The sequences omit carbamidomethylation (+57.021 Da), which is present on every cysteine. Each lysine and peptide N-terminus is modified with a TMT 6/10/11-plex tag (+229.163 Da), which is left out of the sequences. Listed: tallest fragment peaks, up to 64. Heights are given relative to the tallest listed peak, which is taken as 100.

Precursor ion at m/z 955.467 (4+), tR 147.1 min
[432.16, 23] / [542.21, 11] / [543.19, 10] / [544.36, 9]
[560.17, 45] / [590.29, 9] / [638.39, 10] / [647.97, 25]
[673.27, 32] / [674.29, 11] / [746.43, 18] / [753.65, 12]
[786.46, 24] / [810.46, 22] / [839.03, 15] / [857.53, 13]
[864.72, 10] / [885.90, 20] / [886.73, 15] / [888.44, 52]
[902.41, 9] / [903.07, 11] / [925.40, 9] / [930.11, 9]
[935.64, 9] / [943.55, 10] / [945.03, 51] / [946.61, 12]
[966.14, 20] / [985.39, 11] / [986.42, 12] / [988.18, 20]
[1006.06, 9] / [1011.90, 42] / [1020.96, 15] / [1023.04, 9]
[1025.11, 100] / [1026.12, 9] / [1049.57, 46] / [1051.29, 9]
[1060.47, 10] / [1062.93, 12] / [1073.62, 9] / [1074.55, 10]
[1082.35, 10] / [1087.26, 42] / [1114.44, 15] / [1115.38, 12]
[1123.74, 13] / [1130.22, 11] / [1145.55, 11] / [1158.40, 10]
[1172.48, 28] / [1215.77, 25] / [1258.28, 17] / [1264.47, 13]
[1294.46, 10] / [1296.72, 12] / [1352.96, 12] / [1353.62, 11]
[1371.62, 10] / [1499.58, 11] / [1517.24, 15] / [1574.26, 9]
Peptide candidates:
- APDAGGCLHADPDLGVLCPTGCQLQEALLQQER	99%
Elemental formula: C157[13C]4H261N46[15N]O54S3; Monoisotopic mass: 3817.8389 Da; Share of listed intensity explained: 50%; Protein's organism: Homo sapiens; Precursor neutral mass: 3817.839 Da
Assignments:
mz,ion
432.16,y3
542.21,y4-H2O
560.17,y4
590.29,b10^2+
647.97,b11^2+
673.27,y5
674.29,y5 M+1
786.46,y6
810.46,b14^2+
839.03,b15^2+
857.53,y7
885.90,y15^2+
888.44,b16^2+
945.03,b17^2+
966.14,y16^2+
986.42,y8
1025.11,b18^2+
1073.62,b19^2+
1114.44,y9
1115.38,y9 M+1
1294.46,b11
1296.72,b23^2+
1352.96,b24^2+
1517.24,b27^2+

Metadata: The sample was sourced from Homo sapiens. The digest was prepared with trypsin. Acquisition: CID on Orbitrap Fusion. MS2 resolution: low (0.5 m/z tolerance).